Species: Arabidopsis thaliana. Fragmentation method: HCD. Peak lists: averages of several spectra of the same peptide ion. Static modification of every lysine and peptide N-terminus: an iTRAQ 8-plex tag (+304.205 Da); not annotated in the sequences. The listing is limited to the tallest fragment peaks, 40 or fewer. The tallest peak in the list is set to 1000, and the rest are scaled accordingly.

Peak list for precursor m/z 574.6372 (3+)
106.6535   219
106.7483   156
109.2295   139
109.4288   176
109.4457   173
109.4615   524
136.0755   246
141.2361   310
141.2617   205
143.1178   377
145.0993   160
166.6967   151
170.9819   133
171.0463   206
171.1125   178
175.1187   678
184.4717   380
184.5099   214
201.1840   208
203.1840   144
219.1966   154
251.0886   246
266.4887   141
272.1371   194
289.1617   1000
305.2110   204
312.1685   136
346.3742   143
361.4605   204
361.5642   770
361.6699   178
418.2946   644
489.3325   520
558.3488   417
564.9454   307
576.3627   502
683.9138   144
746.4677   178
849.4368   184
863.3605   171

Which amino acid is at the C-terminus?
Arginine (R).

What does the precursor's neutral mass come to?
1720.890 Da, from (m/z − 1.00728) × 3.

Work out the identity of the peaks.
175.1187 is y1 | 289.1617 is y2 | 418.2946 is b1 | 489.3325 is b2 | 576.3627 is b3 | 746.4677 is b5 | 272.1371 is y2-NH3 | 558.3488 is b3-H2O | 305.2110 is intact tag

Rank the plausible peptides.
LASIGLDNTEDNR
Posterior probability: 99%

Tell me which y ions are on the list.
y1 and y2.

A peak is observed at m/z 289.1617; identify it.
m/z 289.1617: y2, the last 2 residues (NR), charge 1+.

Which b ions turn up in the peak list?
b1, b2, b3 and b5.

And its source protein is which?
Fructose-bisphosphate aldolase 3, chloroplastic (FBA3, Q9ZU52), residues 76 to 88.